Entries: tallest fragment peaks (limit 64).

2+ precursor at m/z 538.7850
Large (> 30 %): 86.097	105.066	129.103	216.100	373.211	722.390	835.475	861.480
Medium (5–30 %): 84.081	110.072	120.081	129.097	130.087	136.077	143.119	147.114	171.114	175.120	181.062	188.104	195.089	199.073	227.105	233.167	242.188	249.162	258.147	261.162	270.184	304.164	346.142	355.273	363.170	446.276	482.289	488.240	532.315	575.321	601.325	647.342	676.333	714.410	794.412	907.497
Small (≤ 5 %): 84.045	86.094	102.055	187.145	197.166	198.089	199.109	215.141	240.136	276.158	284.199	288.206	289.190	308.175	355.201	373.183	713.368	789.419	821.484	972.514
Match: SQFIIDPEK
Confidence: 0.99
Not ruled out: none in contention
PTMs: none | Molecular formula: C49H77N11O16 | Error: +0.4 ppm | Explained intensity: 58% | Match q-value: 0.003 | Measured neutral mass: 1075.555 Da | Termini: one end was not made by the enzyme
Annotation: 84.045: Imm-E-H2O | 84.081: Imm-K-NH3 | 86.097: Imm-L/I | 102.055: Imm-E | 120.081: Imm-F | 129.103: y1-H2O+ | 130.087: y1-NH3+ | 147.114: y1+ | 188.104: a2+ | 198.089: b2-H2O+ | 199.073: b2-NH3+ | 199.109: internal PE-CO | 216.100: b2+ | 227.105: internal PE | 233.167: internal FI-CO | 258.147: y2-H2O+ | 261.162: internal FI | 276.158: y2+ | 346.142: b3-NH3+ | 355.201: y3-H2O+ | 363.170: b3+ | 373.211: y3+ | 488.240: y4+ | 601.325: y5+ | 714.410: y6+ | 861.480: y7+ | 972.514: y8-NH3+

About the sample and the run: Sampled organism(s): Prevotella intermedia ATCC 25611 = DSM 20706. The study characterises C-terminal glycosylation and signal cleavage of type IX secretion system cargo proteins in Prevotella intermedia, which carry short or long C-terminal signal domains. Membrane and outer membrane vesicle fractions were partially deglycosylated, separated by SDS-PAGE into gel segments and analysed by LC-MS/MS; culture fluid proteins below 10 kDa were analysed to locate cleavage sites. Sample conditions: strain: ATCC 25611; medium: brain-heart infusion and tryptic soy broth with hemin, vitamin K and cysteine; time: 24 h growth. The proteins underwent trypsin digestion. Data acquired on Orbitrap Fusion Lumos.